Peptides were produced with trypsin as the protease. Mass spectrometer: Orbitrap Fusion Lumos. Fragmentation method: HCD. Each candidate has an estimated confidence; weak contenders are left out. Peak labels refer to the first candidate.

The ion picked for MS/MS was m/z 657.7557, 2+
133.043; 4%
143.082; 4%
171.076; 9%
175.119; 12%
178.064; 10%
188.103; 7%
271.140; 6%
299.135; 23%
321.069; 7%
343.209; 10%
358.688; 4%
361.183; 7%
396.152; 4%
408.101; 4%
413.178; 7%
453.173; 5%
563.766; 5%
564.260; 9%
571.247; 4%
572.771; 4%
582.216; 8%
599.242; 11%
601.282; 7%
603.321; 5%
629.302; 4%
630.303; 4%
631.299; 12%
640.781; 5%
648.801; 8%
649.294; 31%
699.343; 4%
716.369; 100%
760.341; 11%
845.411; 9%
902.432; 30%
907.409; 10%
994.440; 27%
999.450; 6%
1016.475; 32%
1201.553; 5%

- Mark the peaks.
  133.043: a1; 175.119: y1; 321.069: b2; 343.209: y3; 408.101: b3; 631.299: y5; 760.341: y6; 907.409: y7; 994.440: y8

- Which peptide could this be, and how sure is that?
  C(cam)C(cam)SFEC(cam)QPAR
Confidence in the match: 99%
Close rivals: nothing close